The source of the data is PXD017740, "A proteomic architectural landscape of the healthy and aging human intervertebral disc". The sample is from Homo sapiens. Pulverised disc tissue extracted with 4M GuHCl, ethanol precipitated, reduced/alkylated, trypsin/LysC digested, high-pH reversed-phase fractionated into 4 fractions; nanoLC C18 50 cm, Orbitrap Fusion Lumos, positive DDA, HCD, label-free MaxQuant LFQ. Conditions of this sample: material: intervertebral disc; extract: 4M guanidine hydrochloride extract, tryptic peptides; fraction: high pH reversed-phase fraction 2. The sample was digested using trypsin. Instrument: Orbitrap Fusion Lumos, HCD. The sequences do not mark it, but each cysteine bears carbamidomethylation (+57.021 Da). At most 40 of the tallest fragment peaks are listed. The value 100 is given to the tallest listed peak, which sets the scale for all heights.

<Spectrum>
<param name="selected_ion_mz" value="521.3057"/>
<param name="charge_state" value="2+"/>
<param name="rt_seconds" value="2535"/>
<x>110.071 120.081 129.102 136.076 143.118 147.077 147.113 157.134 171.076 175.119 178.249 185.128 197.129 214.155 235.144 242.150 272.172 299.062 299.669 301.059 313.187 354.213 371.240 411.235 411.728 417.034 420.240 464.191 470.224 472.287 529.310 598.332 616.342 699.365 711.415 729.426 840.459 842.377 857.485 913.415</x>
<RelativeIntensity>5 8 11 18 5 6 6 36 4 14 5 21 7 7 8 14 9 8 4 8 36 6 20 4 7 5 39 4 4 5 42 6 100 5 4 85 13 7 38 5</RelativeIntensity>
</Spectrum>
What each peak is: 157.134 (a2), 175.119 (y1), 185.128 (b2), 197.129 (PV internal), 214.155 (LQ-CO internal), 242.150 (LQ internal), 299.669 (y6-H2O²⁺), 313.187 (b3), 354.213 (y3-NH3), 371.240 (y3), 420.240 (y8-H2O²⁺), 472.287 (y4), 529.310 (y5), 598.332 (y6-H2O), 616.342 (y6), 711.415 (y7-H2O), 729.426 (y7), 840.459 (y8-NH3), 857.485 (y8)
Hits:
* ALQLSGTPVR	99%
Modified residues: none
Theoretical neutral mass: 1040.5978 Da
Error: -1.0 ppm
Share of listed intensity explained: 78%
Backbone bonds with an ion: 7 of 9
Protein's organism: Homo sapiens
Precursor neutral mass: 1040.597 Da